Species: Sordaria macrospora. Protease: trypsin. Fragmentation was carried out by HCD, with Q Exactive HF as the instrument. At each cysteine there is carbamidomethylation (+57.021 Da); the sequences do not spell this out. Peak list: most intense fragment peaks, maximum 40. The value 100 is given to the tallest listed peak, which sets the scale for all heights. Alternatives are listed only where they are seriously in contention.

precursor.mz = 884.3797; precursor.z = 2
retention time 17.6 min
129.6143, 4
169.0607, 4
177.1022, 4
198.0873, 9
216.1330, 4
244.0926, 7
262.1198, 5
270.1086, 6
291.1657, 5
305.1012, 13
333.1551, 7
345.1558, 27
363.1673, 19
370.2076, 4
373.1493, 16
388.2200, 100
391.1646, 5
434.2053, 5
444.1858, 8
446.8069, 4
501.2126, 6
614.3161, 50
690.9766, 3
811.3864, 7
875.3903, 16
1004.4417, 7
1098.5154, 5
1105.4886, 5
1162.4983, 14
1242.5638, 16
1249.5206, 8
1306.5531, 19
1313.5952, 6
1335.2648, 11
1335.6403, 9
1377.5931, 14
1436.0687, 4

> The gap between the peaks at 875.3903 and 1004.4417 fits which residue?
The difference is 129.0514, which corresponds to glutamate (E), residue mass 129.0426.

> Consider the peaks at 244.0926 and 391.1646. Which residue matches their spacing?
Gap of 147.0720 observed, consistent with residue mass 147.0684 for phenylalanine (F).

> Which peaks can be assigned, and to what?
[(291.1657, "y3"), (388.2200, "y4"), (614.3161, "y6"), (875.3903, "y9"), (1004.4417, "y10"), (1105.4886, "y11"), (1162.4983, "y12"), (1249.5206, "y13"), (1306.5531, "y14"), (1377.5931, "y15"), (244.0926, "b3"), (391.1646, "b4"), (216.1330, "y2-H2O"), (370.2076, "y4-H2O"), (1242.5638, "y14-CH4SO"), (1313.5952, "y15-CH4SO"), (169.0607, "b2-H2O"), (373.1493, "b4-H2O"), (444.1858, "b5-H2O"), (501.2126, "b6-H2O"), (363.1673, "a4"), (262.1198, "internal GGF"), (333.1551, "internal GGFA")]

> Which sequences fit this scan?
EGGFAGSGTEGGM(ox)PEPGSK, very high, 99%

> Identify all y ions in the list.
y3, y4, y6, y9, y10, y11, y12, y13, y14 and y15.

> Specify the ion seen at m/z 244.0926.
mz=244.0926; ion=b3; description=the first 3 residues (EGG), charge 1+

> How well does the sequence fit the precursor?
The error is +1.8 ppm, given a calculated m/z of 884.3781.

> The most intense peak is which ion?
Identity of m/z 388.2200: y4 - the last 4 residues (PGSK), charge 1+.